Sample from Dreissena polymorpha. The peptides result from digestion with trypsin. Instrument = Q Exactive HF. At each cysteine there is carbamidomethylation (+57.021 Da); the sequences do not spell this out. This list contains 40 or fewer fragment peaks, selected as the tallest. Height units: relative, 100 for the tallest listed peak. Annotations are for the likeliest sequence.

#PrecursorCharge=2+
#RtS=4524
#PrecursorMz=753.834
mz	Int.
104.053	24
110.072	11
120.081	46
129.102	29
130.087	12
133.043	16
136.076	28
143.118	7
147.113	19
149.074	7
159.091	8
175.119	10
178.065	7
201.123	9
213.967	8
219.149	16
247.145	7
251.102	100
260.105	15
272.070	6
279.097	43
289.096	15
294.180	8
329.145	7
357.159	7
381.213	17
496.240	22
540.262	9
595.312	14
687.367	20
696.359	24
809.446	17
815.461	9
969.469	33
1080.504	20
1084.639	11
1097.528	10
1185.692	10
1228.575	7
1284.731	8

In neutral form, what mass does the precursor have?
Multiplying (m/z − 1.00728) by 2 gives a neutral mass of 1505.653 Da.

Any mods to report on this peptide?
No.

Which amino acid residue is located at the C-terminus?
Lysine (K).

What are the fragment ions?
104.053 (M immonium), 120.081 (F immonium), 129.102 (y1-H2O), 130.087 (y1-NH3), 133.043 (C(cam) immonium), 136.076 (Y immonium), 147.113 (y1), 201.123 (TV internal), 251.102 (a2), 260.105 (MQ internal), 279.097 (b2), 289.096 (QC internal), 294.180 (y2), 381.213 (y3), 496.240 (y4), 540.262 (y9-H2O 2+), 595.312 (y5), 696.359 (y6), 809.446 (y7), 969.469 (y8), 1080.504 (y9-NH3), 1097.528 (y9), 1228.575 (y10)

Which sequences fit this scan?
{"DYMQCLTVDSFK": 0.99}

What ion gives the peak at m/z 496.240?
m/z 496.240 is labelled y4, which refers to the last 4 residues (DSFK), charge 1+.

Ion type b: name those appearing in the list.
b2.

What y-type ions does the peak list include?
y1, y2, y3, y4, y5, y6, y7, y8, y9 and y10.

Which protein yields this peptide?
C3/C5 convertase (DPMN_149288, A0A9D4FB33), residues 60 to 71.